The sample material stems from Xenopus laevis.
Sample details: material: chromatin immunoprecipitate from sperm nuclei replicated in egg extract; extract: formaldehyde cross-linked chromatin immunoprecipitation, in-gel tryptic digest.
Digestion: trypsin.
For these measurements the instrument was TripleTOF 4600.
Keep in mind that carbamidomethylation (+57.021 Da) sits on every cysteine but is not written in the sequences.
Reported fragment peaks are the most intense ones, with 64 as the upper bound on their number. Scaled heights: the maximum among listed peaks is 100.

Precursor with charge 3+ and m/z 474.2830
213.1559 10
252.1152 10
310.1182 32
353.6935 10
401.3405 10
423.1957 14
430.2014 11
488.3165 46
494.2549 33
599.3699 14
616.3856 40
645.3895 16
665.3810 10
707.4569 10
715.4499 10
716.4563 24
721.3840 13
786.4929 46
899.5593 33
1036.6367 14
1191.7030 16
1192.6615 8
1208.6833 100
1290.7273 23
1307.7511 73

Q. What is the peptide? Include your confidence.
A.
- LVGDHLAVQSLIR, 99%

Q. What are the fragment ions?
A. 213.16 b2; 310.12 internal GDH; 353.69 b7++; 488.32 y4; 616.39 y5; 715.45 y6; 786.49 y7; 899.56 y8; 1036.64 y9; 1208.68 y11; 1290.73 y12-NH3; 1307.75 y12

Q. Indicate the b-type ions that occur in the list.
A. b2 and b7.

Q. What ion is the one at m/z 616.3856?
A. Ion: y5. m/z: 616.3856. Corresponds to the last 5 residues (QSLIR), charge 1+.

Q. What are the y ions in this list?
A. y4, y5, y6, y7, y8, y9, y11 and y12.

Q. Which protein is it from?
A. 2-oxoglutarate dehydrogenase complex component E1 (ogdh.L, A0A1L8H1Q3), residues 122 to 134.